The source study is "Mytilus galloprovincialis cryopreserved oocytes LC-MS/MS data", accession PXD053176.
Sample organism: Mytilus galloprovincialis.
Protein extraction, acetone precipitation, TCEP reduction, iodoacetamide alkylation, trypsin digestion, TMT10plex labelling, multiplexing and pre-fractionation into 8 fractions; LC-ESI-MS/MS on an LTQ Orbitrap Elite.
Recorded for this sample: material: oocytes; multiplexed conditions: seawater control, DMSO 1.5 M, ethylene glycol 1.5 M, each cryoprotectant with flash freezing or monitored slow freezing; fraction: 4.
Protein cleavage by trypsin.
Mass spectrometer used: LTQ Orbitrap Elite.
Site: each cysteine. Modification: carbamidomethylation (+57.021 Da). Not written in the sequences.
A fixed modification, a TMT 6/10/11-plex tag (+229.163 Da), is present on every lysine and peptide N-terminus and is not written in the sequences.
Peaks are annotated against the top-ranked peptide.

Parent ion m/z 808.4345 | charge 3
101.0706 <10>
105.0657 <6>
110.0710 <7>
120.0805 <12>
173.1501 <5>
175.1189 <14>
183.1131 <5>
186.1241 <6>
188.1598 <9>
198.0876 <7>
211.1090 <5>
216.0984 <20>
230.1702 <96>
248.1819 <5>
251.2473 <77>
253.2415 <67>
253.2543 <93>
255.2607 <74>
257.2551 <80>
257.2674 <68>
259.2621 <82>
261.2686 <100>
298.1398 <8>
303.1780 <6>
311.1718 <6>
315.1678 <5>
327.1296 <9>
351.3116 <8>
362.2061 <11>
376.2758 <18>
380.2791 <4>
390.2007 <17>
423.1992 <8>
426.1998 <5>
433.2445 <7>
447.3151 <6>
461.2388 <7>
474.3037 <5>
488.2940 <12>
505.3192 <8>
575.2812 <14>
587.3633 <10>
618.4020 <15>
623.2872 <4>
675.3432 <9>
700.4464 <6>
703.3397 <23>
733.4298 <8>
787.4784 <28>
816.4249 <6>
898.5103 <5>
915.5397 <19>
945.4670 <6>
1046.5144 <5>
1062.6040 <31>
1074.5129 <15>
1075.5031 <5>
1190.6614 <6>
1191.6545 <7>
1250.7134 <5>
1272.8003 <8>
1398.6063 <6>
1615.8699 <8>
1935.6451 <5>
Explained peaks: 376.2758: y1 +K; 505.3192: y2 +E; 618.4020: y3 +I; 733.4298: y4 +D; 1250.7134: y6 +CK; 390.2007: b1 +C; 461.2388: b2 +A; 575.2812: b3 +N; 703.3397: b4 +Q; 816.4249: b5 +I; 945.4670: b6 +E; 1074.5129: b7 +E; 488.2940: y2-NH3; 362.2061: a1; 433.2445: a2; 675.3432: a4; 1046.5144: a7; 101.0706: Imm-Q; 230.1702: intact tag
Interpretation: CANQIEEVCKDIEK
Probability correct: 90%
Modifications: only the fixed ones
Molecular formula: C94[13C]12H178N23[15N]3O33S2
Calculated mass: 2422.2805 Da
Precursor error: +0.5 ppm
Matched intensity: 23%
Bond coverage: 12 of 13
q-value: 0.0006
Taxon: Mytilus galloprovincialis
Observed mass: 2422.282 Da
Residues the ladder does not order: C9-K10